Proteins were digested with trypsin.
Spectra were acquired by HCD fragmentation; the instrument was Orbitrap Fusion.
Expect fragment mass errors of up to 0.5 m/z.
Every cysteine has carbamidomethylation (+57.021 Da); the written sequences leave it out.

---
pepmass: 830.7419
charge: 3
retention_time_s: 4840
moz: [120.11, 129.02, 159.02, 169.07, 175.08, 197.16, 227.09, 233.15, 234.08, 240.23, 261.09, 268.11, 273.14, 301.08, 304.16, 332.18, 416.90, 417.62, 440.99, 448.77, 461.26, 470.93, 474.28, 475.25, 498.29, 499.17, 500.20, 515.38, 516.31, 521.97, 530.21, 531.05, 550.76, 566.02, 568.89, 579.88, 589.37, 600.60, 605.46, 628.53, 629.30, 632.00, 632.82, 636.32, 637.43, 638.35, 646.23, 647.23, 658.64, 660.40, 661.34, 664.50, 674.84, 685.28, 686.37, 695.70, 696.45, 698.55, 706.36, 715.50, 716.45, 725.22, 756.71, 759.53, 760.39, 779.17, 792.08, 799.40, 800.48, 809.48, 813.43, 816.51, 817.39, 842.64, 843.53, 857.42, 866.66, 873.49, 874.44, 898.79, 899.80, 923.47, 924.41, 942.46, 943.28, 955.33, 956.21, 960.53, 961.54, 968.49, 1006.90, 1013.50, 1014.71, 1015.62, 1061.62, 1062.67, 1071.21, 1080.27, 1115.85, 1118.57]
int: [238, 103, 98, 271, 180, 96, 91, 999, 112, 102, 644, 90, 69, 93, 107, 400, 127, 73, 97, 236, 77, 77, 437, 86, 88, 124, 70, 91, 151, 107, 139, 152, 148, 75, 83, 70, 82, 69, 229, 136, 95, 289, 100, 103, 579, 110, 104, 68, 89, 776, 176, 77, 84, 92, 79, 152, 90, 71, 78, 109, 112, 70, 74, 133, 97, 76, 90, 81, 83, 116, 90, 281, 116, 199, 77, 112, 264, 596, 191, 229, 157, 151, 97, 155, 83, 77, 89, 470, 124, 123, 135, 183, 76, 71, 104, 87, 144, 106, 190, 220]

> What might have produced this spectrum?
M(ox)LAEQGIHYVDVGTSGGVWGLER
P(correct): 0.99

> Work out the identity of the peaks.
175.08  y1
304.16  y2
474.28  y4
660.40  y5
816.51  y7
873.49  y8
960.53  y9
1061.62  y10
1118.57  y11
716.45  y14²⁺
1080.27  y20²⁺
1115.85  y21²⁺
261.09  b2
332.18  b3
461.26  b4
589.37  b5
646.23  b6
448.77  b8²⁺
579.88  b10²⁺
637.43  b11²⁺
715.50  b13²⁺
809.48  b15²⁺
799.40  y7-NH3
706.36  b13-H2O²⁺
120.11  a1
233.15  a2
759.53  y6 or b7
857.42  b17-H2O²⁺ or y16-H2O²⁺
866.66  y16²⁺ or b17²⁺
942.46  y9-H2O or y18-H2O²⁺
159.02  imm(W)
475.25  y4 iso1
661.34  y5 iso1
817.39  y7 iso1
874.44  y8 iso1
961.54  y9 iso1
1062.67  y10 iso1

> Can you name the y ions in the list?
y1, y2, y4, y5, y7, y8, y9, y10, y11, y14, y20 and y21.